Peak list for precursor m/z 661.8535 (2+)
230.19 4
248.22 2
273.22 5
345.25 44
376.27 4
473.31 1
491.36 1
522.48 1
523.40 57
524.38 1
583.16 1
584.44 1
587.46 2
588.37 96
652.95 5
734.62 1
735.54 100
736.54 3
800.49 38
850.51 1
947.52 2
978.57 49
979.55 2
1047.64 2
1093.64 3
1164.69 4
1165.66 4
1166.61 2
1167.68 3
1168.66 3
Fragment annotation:
- b1, 345.25
- y1, 376.27
- b3, 473.31
- y2, 523.40
- y2 13C, 524.38
- b4, 588.37
- precursor-H2O^2+, 652.95
- y4, 735.54
- y4 13C, 736.54
- b6, 800.49
- b7, 947.52
- y7, 978.57
- y7 13C, 979.55
Sequences that fit:
1. [+229.1629]-N[+0.9840]GADPDFK[+229.1629] (99%)
Mods: a TMT 6/10/11-plex tag on the N-terminus, deamidation on N1 and a TMT 6/10/11-plex tag on K8
Calculated mass: 1321.6920 Da
Error: +0.4 ppm
Intensity explained: 91%
Bonds covered: 5 of 7
From protein: Protein diaphanous homolog 1 (DIAPH1, O60610)
Protein positions: 446-453

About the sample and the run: Organism of origin: Homo sapiens. Conditions of this sample: run type: fraction series; strain: Jurkat; material: cells; health: T-cell acute lymphoblastic leukemia cell line; time: 4 hours; tmt channels: vehicle (DMSO) x3, ALV1 1 µM, ALV2 1 µM; fraction: 14. Digest: trypsin. Instrument: Orbitrap Fusion Lumos, CID. Fragment m/z values are accurate only to about 0.5.